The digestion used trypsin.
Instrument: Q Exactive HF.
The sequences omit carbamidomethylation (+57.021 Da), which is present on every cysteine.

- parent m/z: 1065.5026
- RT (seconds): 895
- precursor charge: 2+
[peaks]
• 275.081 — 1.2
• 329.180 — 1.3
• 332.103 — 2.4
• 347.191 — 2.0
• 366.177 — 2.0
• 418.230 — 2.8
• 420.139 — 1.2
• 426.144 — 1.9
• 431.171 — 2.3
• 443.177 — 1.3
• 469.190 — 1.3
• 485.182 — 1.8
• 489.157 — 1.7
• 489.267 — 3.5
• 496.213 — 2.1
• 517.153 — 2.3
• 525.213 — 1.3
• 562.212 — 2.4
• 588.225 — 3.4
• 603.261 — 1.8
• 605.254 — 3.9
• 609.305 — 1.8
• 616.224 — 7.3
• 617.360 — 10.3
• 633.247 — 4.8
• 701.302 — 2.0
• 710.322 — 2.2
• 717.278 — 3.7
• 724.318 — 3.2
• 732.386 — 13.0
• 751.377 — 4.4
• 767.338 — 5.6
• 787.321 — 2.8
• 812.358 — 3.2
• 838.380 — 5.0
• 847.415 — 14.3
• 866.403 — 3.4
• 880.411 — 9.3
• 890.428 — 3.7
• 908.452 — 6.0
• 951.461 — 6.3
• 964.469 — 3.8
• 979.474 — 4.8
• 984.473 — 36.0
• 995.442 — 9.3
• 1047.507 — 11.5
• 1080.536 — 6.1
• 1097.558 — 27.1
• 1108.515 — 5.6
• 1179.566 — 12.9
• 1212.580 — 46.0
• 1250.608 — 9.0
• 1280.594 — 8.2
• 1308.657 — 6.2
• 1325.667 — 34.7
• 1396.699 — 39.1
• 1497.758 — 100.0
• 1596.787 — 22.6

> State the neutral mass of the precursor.
Subtract 1.00728 from the m/z and multiply the result by 2: 2128.991 Da.

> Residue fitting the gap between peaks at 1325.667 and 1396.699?
It works out to 71.032, which fits alanine (A) (residue mass 71.037).

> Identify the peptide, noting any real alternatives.
AMGCNVTAIDIHDDKAAEAK [0.99]

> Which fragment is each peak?
347.191 = y3, 418.230 = y4, 489.267 = y5, 617.360 = y6, 732.386 = y7, 847.415 = y8, 984.473 = y9, 1097.558 = y10, 1212.580 = y11, 1325.667 = y12, 1396.699 = y13, 1497.758 = y14, 964.469 = y18^2, 420.139 = b4, 633.247 = b6, 329.180 = y3-H2O, 1080.536 = y10-NH3, 517.153 = b5-NH3, 616.224 = b6-NH3, 717.278 = b7-NH3, 787.321 = b8-H2O, 812.358 = b15-H2O^2, 605.254 = a6, 275.081 = int(CN), 332.103 = int(GCN), 366.177 = int(DIH), 431.171 = int(GCNV), 496.213 = int(HDDK)

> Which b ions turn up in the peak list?
b4 and b6.

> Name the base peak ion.
The peak at m/z 1497.758 is y14: the last 14 residues (TAIDIHDDKAAEAK), charge 1+.

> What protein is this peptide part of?
Alcohol dehydrogenase-like C-terminal domain-containing protein (PPAR00522_LOCUS15429, A0A7S0V6N0, Polytomella parva), residues 9 to 28.